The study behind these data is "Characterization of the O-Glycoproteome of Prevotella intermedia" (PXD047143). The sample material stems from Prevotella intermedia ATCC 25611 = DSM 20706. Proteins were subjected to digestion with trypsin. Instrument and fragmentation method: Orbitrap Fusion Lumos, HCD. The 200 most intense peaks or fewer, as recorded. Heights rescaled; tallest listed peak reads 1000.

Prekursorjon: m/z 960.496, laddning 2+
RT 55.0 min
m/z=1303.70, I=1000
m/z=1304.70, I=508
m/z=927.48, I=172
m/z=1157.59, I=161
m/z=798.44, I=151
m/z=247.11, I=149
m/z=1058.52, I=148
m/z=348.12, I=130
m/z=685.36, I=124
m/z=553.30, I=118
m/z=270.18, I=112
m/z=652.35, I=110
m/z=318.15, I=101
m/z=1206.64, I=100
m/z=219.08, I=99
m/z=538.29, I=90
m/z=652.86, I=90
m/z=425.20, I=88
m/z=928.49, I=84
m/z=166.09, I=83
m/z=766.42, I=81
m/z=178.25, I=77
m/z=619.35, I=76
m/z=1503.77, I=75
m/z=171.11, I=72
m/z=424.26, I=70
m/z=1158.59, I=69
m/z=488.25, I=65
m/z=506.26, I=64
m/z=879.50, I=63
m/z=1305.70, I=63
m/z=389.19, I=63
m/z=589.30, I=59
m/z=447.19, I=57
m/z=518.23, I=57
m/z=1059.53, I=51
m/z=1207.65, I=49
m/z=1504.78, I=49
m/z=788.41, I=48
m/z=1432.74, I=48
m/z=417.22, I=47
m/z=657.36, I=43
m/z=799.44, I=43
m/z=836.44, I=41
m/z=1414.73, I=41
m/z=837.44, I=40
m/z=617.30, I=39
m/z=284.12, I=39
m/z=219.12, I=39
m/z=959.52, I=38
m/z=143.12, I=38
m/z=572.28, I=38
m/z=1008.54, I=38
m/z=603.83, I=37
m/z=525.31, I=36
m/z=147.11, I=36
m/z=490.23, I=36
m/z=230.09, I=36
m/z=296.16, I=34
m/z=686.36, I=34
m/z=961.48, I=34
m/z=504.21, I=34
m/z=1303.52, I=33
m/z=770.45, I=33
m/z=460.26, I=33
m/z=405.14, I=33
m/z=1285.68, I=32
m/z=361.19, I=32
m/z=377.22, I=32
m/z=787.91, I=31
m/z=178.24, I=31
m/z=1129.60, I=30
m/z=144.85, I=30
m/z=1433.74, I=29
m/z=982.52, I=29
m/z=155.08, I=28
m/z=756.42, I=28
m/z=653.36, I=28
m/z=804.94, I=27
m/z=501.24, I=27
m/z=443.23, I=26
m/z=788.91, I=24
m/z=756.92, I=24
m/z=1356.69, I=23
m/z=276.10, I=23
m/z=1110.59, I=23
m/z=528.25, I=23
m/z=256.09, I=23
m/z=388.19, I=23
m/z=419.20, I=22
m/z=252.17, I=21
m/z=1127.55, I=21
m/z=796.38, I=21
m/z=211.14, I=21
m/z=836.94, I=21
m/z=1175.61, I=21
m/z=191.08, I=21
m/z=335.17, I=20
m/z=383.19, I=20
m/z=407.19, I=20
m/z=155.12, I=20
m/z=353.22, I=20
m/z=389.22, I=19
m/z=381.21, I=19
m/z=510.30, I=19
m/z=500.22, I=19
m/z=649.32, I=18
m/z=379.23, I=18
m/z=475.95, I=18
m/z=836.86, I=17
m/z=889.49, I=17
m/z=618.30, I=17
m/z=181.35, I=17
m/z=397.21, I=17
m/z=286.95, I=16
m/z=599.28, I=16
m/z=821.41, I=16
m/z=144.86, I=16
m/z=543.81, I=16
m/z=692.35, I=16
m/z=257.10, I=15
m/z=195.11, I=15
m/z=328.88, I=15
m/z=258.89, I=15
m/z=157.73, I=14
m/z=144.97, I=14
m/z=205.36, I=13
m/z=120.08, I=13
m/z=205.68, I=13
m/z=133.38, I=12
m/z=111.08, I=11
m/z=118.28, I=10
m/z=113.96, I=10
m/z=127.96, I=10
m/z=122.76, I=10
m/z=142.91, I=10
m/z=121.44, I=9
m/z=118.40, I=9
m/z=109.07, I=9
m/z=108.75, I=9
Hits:
1) GIVM(+15.99)AEPPTELFIEMVK (99%)
Molecular formula: C87H142N18O26S2
Calculated mass: 1918.9784 Da
Share of listed intensity explained: 56%
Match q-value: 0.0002
Observed mass: 1918.977 Da
Interpreted peaks: 120.08 is imm F; 143.12 is a2; 147.11 is y1; 171.11 is b2; 252.17 is b3-H2O; 270.18 is b3; 296.16 is internal PPT; 318.15 is internal VM(+15.99)A; 348.12 is internal M(+15.99)AE; 353.22 is b4-CH4SO; 377.22 is y3; 389.22 is a4; 417.22 is b4; 424.26 is b5-CH4SO; 425.20 is internal EPPT; 447.19 is internal VM(+15.99)AE; 460.26 is a5; 488.25 is b5; 506.26 is y4; 538.29 is internal PPTEL; 553.30 is b6-CH4SO; 589.30 is a6; 599.28 is b6-H2O; 603.83 is y10++; 617.30 is b6; 618.30 is b6 M+1; 619.35 is y5; 652.35 is y11++; 652.86 is y11++ M+1; 653.36 is y11++ M+2; 685.36 is internal PPTELF; 686.36 is internal PPTELF M+1; 766.42 is y6; 879.50 is y7; 1008.54 is y8; 1206.64 is y10; 1207.65 is y10 M+1; 1285.68 is y11-H2O; 1303.70 is y11; 1304.70 is y11 M+1; 1305.70 is y11 M+2; 1414.73 is b13; 1432.74 is y12; 1433.74 is y12 M+1; 1503.77 is y13; 1504.78 is y13 M+1